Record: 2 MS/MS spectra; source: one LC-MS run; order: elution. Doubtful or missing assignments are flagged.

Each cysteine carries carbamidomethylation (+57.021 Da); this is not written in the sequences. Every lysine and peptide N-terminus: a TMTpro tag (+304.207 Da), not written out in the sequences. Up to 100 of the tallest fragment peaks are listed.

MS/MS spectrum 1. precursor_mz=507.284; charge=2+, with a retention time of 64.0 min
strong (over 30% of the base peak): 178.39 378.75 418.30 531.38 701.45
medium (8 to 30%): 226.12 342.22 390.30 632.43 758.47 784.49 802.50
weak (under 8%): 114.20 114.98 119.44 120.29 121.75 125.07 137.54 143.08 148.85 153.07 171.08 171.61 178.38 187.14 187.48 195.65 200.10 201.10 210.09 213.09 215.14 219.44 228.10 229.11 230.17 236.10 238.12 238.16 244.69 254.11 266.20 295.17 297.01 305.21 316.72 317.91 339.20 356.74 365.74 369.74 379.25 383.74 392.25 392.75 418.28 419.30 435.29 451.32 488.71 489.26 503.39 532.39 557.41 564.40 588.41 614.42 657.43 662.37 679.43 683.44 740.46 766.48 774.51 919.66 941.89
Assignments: no assignments
Possible identities: unidentified
Neutral mass: 1012.553 Da

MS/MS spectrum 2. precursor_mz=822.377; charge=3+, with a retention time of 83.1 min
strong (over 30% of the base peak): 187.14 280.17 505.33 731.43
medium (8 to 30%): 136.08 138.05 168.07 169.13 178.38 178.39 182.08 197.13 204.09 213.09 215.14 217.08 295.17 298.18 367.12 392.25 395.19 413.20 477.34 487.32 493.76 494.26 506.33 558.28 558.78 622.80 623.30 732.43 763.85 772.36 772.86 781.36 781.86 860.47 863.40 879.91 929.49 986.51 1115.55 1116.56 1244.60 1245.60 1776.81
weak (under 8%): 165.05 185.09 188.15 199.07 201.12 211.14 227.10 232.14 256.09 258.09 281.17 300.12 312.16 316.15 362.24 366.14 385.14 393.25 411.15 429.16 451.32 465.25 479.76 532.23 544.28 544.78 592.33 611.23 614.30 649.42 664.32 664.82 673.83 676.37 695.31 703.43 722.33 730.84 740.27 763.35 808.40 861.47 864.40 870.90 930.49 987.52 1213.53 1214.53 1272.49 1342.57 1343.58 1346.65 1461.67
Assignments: no assignments
Possible identities: unknown
Neutral mass: 2464.109 Da

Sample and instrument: The biological material was derived from Mus musculus. The sample: strain: Collaborative Cross strains (mixed in multiplex); material: kidney; treatment: fasted 6 hours; extract: Fe-NTA phosphopeptide enrichment; multiplexed samples: male and female mice of 58 Collaborative Cross strains plus pooled reference. Peptides were generated by digestion with trypsin. These are HCD spectra. Fragments were measured at unit resolution, so match them within 0.5 m/z.